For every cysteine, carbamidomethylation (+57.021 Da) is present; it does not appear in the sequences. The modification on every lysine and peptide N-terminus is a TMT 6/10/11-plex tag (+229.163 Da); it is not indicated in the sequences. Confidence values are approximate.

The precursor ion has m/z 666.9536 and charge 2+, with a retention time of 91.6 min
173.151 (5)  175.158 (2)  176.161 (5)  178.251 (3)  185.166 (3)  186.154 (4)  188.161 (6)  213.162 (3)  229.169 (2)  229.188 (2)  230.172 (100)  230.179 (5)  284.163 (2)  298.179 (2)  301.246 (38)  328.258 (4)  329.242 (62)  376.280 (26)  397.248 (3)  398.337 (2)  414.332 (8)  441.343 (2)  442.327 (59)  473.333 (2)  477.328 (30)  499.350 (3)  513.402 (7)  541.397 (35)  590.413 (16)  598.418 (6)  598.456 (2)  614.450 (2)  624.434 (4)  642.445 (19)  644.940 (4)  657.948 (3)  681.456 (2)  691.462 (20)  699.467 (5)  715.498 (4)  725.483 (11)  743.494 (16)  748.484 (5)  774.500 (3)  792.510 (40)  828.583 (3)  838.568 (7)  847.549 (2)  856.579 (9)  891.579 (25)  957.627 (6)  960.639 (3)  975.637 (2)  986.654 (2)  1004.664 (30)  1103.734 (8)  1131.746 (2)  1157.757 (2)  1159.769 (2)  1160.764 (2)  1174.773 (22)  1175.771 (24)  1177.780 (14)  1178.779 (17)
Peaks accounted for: 376.280 is y_1, 477.328 is y_2, 590.413 is y_3, 691.462 is y_4, 792.510 is y_5, 891.579 is y_6, 1004.664 is y_7, 329.242 is b_1, 442.327 is b_2, 541.397 is b_3, 642.445 is b_4, 743.494 is b_5, 856.579 is b_6, 957.627 is b_7, 774.500 is y_5-H2O, 986.654 is y_7-H2O, 624.434 is b_4-H2O, 725.483 is b_5-H2O, 838.568 is b_6-H2O, 301.246 is a_1, 414.332 is a_2, 513.402 is a_3, 614.450 is a_4, 715.498 is a_5, 828.583 is a_6, 657.948 is prec-H2O(2+), 185.166 is internal-LV-CO, 213.162 is internal-LV, 230.172 is whole tag
Top hit: VLVTTLTK
Probability: 99%
PTMs: only the fixed ones
Monoisotopic mass: 1331.8794 Da
Precursor error: +9.9 ppm
Cleavages seen: 7 of 7
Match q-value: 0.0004
Organism: Desulfitobacterium hafniense
Precursor neutral mass: 1331.893 Da
Residues the ladder does not order: none

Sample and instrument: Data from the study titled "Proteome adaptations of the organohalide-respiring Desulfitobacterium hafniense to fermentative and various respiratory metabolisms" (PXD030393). The sample is from Desulfitobacterium hafniense DCB-2. Sample conditions: strain: DCB-2; material: cells; extract: OFF-Gel peptide fraction; fraction: 12. The sample was digested using trypsin. Instrument: Orbitrap Fusion Lumos (fragmentation by HCD).